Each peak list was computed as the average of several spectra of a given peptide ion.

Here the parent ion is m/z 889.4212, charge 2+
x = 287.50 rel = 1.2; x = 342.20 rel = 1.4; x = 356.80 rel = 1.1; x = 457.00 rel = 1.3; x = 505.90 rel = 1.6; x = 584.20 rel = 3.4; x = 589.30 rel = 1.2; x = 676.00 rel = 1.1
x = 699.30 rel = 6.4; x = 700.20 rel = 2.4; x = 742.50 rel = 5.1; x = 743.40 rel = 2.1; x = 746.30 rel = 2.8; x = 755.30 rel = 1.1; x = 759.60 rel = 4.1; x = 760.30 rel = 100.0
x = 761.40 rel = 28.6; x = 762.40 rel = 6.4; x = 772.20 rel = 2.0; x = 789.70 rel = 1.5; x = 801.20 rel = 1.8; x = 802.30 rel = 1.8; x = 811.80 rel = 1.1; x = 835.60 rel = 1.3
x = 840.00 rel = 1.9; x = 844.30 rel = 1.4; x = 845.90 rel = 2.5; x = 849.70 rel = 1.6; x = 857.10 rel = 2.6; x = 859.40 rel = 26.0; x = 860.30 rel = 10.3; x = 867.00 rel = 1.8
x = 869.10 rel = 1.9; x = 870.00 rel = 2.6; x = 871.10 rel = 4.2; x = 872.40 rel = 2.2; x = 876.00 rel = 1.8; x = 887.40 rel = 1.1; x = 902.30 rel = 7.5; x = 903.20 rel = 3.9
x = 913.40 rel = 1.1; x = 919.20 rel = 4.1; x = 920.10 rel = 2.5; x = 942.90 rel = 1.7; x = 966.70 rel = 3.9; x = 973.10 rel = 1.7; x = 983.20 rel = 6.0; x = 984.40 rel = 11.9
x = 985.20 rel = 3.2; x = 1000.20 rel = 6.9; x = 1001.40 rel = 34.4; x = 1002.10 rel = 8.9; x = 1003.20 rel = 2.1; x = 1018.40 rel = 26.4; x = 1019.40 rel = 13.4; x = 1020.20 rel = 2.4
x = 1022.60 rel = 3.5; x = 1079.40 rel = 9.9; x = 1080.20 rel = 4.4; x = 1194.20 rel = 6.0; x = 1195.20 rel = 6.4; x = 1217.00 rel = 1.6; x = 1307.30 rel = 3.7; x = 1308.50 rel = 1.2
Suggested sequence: LENNLDGYVPTGDSQR
P(correct): 0.99
Share of listed intensity explained: 67% | Protein: Activity-regulated cytoskeleton-associated protein (Arc, Q63053) | Taxon: Rattus norvegicus
Explained peaks:
ion	m/z
b5	584.20
b6	699.30
b6 isotope	700.20
y7	760.30
y7 isotope	761.40
y8	859.40
y8 isotope	860.30
b8-NH3	902.30
b8-NH3 isotope	903.20
b8	919.20
b8 isotope	920.10
b9-NH3	1001.40
b9	1018.40
b9 isotope	1019.40
y9	1022.60
y10	1079.40

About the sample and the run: The origin of the sample is Rattus norvegicus. Fragmentation mode: CID. Low-resolution MS/MS; allow 0.5 m/z on fragment masses.